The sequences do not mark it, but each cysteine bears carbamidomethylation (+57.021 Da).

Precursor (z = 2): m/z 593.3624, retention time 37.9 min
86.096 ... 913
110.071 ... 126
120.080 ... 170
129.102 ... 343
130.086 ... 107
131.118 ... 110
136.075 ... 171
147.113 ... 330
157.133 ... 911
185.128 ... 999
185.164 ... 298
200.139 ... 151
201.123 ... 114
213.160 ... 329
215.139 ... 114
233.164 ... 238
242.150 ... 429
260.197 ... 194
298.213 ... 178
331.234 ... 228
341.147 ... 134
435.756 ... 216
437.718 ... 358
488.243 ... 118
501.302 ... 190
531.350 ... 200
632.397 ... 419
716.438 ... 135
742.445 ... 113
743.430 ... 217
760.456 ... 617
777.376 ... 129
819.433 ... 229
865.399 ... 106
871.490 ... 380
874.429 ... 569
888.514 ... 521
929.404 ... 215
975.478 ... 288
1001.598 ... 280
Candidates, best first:
1. ALLQQTSLAIK, 99%
Modified residues: none; Theoretical neutral mass: 1184.7129 Da; Precursor mass error: -2.2 ppm; Explained intensity: 66%; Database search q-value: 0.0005; Residues whose order the peaks leave open: A1-L2, S7-L8
Fragment matches: 147.113 = y1+ +K, 260.197 = y2+ +I, 331.234 = y3+ +A, 531.350 = y5+ +SL, 632.397 = y6+ +T, 760.456 = y7+ +Q, 888.514 = y8+ +Q, 1001.598 = y9+ +L, 501.302 = y9++, 185.128 = b2+ +AL, 298.213 = b3+ +L, 129.102 = y1-H2O+, 130.086 = y1-NH3+, 742.445 = y7-H2O+, 743.430 = y7-NH3+, 871.490 = y8-NH3+, 435.756 = y8-H2O++, 157.133 = a2+, 201.123 = int(SL), 242.150 = int(LQ), 86.096 = imm(L/I)

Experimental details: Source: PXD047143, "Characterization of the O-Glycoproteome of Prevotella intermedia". The specimen is from Prevotella intermedia ATCC 25611 = DSM 20706. Experimental condition: strain: ATCC 25611. The peptides result from digestion with trypsin. Spectra from Orbitrap Fusion Lumos.